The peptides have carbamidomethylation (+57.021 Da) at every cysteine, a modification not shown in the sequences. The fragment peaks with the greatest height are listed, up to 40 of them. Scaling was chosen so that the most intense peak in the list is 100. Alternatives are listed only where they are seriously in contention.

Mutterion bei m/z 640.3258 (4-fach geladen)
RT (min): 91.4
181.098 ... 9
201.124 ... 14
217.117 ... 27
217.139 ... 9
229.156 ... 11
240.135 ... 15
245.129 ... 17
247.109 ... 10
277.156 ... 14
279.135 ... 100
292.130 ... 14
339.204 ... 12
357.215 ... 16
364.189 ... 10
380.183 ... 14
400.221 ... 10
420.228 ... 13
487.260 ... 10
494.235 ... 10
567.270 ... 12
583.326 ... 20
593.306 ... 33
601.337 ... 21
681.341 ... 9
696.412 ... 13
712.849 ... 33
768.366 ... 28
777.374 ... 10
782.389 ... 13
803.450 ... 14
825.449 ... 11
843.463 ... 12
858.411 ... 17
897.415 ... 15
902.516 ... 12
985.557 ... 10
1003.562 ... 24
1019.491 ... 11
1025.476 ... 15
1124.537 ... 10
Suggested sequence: EKVPFIEYQGDKVQDTNFCIK
Certainty: near certain, 99%
Other candidates: none in contention
Formula: C115H176N28O36S
Monoisotopic mass: 2557.2523 Da
Precursor mass error: +8.5 ppm
Matched intensity: 48%
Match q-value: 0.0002
Taxon: Nematostella vectensis
Neutral mass: 2557.274 Da
Stretches of unproven order: E1-V3, P4-F5, I6-E7, Y8-Q9, G10-K12, N17-F18, C19-K21
Peak identities:
181.098 ... 9 ?
201.124 ... 14 ?
217.117 ... 27 ?
217.139 ... 9 ?
229.156 ... 11 ?
240.135 ... 15 b2-H2O
245.129 ... 17 internal-PF
247.109 ... 10 ?
277.156 ... 14 ?
279.135 ... 100 ?
292.130 ... 14 internal-YQ
339.204 ... 12 b3-H2O
357.215 ... 16 b3
364.189 ... 10 ?
380.183 ... 14 ?
400.221 ... 10 internal-GDKV
420.228 ... 13 y3
487.260 ... 10 internal-PFIE
494.235 ... 10 ?
567.270 ... 12 ?
583.326 ... 20 b5-H2O
593.306 ... 33 ?
601.337 ... 21 b5
681.341 ... 9 y5
696.412 ... 13 b6-H2O
712.849 ... 33 y12++
768.366 ... 28 y13-NH3++
777.374 ... 10 ?
782.389 ... 13 y6
803.450 ... 14 ?
825.449 ... 11 b7-H2O
843.463 ... 12 b7
858.411 ... 17 y14++
897.415 ... 15 y7
902.516 ... 12 ?
985.557 ... 10 ?
1003.562 ... 24 ?
1019.491 ... 11 ?
1025.476 ... 15 y8
1124.537 ... 10 y9

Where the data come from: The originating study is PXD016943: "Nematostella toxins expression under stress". Material from Nematostella vectensis was analysed. Conditions of this sample: material: whole polyps (3 females pooled); strain: North Carolina population; treatment: control (20 °C, normal conditions). The peptides result from digestion with trypsin. Fragment spectra were generated by HCD and measured on Q Exactive.